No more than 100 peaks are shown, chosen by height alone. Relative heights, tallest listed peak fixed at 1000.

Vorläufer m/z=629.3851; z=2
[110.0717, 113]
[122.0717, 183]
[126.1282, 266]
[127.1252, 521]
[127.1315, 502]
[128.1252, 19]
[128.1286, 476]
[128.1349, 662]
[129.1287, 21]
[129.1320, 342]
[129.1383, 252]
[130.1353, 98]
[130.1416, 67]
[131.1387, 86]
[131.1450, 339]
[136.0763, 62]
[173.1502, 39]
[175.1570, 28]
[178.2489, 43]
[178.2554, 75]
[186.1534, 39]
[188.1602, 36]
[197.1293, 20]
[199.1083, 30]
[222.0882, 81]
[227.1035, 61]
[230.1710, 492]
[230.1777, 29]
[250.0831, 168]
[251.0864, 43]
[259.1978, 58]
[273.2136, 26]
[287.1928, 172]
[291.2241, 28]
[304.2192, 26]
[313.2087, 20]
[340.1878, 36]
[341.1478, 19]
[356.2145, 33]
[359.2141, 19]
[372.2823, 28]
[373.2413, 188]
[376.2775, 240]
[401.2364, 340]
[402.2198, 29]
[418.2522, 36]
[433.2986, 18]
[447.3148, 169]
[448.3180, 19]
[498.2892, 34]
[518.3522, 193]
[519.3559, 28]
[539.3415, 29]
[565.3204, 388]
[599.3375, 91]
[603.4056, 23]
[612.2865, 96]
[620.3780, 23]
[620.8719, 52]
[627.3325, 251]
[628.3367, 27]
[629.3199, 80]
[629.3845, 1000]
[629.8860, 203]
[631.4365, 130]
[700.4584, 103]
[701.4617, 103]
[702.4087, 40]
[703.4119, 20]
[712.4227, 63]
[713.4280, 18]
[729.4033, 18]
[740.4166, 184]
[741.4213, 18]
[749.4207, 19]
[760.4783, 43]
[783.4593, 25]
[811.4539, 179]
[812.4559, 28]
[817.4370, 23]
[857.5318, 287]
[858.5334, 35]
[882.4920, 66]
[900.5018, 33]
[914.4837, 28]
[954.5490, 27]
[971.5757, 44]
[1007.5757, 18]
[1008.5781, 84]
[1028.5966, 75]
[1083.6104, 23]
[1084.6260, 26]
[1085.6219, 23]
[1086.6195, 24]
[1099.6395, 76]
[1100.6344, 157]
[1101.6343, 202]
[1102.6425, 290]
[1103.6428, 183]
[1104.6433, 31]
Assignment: [TMT6plex]-GNPELAAK[TMT6plex], probability 99%
Modifications: a TMT 6/10/11-plex tag on the N-terminus and a TMT 6/10/11-plex tag on K8
Formula: C50[13C]8H98N12[15N]2O16
Monoisotopic mass: 1256.7494 Da
Error: +4.9 ppm
Intensity explained: 71%
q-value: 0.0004
Source protein: Molybdopterin oxidoreductase (Dhaf_3471, B8FQ28)
Residues whose order the peaks leave open: none
Assignments: precursor 2+ 629.38; reporter ion 128.13; reporter ion 127.13; reporter ion 127.13; intact tag 230.17; reporter ion 128.13; reporter ion 129.13; b2 401.24; reporter ion 131.15; y6 857.53; reporter ion 126.13; reporter ion 129.14; b4 627.33; y1 376.28; precursor 2+ isotope 629.89; y3 518.35; a2 373.24; b5 740.42; b6 811.45; b1 287.19; y2 447.31; y4 631.44; reporter ion 130.14; a4 599.34; reporter ion 131.14; reporter ion 130.14; b7 882.49; a5 712.42; a1 259.20; precursor-NH3 2+ 620.87; y7 971.58; y5 760.48; int. PEL 340.19; y6 isotope 858.53; b3 498.29; b6 isotope 812.46; y3 isotope 519.36; y7-NH3 954.55; b4 isotope 628.34; a6 783.46; precursor-H2O 2+ 620.38; reporter ion 129.13; int. NPE 341.15; reporter ion 128.13; y2 isotope 448.32; b5 isotope 741.42; a5 isotope 713.43

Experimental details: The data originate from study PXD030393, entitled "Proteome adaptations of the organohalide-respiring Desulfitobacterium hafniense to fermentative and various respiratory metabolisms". Species sampled: Desulfitobacterium hafniense DCB-2. Sample details: strain: DCB-2; material: cells; extract: OFF-Gel peptide fraction; fraction: 04. Protein digestion was performed with trypsin. Which instrument and fragmentation? Orbitrap Fusion Lumos and HCD.